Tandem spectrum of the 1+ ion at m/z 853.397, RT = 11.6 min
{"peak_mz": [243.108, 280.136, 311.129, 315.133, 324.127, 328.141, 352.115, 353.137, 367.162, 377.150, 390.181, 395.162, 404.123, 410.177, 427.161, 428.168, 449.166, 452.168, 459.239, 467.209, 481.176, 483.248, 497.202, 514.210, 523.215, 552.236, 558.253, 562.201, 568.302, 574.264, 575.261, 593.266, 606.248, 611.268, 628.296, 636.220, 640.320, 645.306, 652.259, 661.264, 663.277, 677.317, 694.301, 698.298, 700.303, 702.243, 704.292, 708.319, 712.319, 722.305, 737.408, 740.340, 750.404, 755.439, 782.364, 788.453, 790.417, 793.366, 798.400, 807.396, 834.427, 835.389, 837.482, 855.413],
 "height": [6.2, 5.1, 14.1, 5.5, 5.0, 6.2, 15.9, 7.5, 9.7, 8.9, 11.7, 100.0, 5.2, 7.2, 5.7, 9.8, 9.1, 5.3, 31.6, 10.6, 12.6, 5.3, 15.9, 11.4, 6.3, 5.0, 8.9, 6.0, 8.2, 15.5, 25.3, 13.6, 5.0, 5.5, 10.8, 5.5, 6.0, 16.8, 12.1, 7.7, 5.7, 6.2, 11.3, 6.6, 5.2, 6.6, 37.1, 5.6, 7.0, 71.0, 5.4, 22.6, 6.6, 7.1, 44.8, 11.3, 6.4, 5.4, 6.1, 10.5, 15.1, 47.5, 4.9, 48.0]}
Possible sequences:
1. AHADPTEL: 99%
Molecular formula: C36H56N10O14 | Calculated mass: 852.3977 Da | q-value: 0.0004 | Source protein: Gamma-tubulin complex component 2 (TUBGCP2, Q9BSJ2) | Protein positions: 601-608 | Observed mass: 852.390 Da | Stretches of unproven order: P5-T6
Assigned peaks: 280.14 = b3, 324.13 = internal HAD, 377.15 = b4-H2O, 395.16 = b4, 459.24 = y4, 574.26 = y5, 575.26 = b6-H2O, 593.27 = b6, 645.31 = y6, 694.30 = a7, 704.29 = b7-H2O, 722.31 = b7, 782.36 = y7, 835.39 = precursor-H2O

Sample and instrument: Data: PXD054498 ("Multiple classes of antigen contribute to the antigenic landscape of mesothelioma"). Species sampled: Homo sapiens. Sample conditions: material: pleural effusion cells; clinical group: epithelioid malignant pleural mesothelioma; extract: HLA class I peptides (W6/32 immunoprecipitation). Digestion protocol: none (no protease). What were the spectra measured on? Bruker Daltonics timsTOF series.